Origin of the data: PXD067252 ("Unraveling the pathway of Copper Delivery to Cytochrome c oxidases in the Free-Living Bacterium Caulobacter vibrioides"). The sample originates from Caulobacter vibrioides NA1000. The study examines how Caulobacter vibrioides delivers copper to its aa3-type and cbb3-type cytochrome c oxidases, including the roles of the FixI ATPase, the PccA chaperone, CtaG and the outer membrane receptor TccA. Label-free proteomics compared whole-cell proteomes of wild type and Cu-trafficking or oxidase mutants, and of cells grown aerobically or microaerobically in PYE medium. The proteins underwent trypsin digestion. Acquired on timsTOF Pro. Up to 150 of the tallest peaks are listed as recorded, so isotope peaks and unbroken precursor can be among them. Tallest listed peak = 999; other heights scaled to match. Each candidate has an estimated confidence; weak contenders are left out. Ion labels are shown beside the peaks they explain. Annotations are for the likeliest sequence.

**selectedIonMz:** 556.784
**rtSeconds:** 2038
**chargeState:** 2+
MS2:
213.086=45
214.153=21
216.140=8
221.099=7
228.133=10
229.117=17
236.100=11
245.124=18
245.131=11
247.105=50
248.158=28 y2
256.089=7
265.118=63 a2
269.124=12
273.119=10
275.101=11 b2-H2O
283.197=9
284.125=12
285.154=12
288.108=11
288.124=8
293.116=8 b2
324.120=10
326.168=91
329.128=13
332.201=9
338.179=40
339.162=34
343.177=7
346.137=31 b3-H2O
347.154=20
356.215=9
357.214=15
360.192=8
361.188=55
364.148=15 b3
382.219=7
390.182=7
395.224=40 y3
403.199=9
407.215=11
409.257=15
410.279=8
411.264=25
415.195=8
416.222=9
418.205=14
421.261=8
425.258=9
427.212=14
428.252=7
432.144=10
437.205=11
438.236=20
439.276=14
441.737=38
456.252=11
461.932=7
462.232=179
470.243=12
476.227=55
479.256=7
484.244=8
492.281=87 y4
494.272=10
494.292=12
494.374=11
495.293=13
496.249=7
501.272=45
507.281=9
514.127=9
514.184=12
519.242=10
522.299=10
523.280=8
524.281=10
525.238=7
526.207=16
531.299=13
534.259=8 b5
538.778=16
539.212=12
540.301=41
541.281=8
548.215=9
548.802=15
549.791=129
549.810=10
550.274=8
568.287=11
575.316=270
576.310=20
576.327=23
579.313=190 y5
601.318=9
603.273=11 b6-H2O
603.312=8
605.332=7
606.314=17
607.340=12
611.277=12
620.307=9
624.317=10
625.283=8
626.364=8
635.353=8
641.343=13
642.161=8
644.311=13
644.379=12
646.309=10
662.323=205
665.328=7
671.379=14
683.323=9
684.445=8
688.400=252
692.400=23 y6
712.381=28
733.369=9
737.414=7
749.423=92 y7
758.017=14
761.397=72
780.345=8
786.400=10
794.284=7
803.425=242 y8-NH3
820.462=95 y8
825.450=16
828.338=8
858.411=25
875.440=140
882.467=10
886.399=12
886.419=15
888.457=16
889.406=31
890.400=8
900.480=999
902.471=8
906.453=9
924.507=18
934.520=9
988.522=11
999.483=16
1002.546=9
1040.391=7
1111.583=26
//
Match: EYAGLSPFTK 99%
Modified residues: none
Elemental formula: C52H77N11O16
Monoisotopic mass: 1111.5550 Da
Backbone bonds with an ion: 7 of 9
Organism: Caulobacter vibrioides
Observed mass: 1111.553 Da
Residues whose order the peaks leave open: E1-Y2, T9-K10